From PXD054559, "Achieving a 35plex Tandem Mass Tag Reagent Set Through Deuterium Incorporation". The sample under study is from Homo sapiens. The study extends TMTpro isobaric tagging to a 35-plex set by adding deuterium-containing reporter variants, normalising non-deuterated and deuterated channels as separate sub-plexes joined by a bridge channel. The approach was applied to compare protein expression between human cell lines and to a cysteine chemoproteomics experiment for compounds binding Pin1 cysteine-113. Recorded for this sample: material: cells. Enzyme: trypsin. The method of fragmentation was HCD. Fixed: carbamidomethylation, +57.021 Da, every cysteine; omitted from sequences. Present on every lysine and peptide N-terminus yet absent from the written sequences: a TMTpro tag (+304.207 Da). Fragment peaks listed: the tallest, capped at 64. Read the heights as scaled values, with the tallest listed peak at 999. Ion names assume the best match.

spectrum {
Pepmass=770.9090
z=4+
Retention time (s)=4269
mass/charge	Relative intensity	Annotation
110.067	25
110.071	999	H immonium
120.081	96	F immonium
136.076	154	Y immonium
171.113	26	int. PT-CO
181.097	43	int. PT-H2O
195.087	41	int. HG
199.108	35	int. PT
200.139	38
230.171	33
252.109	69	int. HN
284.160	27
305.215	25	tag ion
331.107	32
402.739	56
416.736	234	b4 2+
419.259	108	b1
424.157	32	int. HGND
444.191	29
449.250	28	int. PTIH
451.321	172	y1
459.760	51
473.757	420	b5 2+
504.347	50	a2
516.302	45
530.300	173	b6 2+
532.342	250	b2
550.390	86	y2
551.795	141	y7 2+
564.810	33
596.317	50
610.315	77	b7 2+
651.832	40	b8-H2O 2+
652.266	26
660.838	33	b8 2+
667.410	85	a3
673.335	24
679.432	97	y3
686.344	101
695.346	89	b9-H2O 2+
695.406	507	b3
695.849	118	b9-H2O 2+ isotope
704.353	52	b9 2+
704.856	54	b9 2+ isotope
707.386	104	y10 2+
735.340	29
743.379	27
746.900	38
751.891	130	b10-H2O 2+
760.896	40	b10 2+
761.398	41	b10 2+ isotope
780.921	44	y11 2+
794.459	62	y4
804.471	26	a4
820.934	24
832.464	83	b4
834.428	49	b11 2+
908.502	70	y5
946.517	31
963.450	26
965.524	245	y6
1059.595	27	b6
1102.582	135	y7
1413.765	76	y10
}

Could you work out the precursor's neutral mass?
The value is 3079.607 Da, the product of (m/z − 1.00728) and 4.

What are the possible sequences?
{"NLYHNLCTSLFPTIHGNDEVK": "99%"}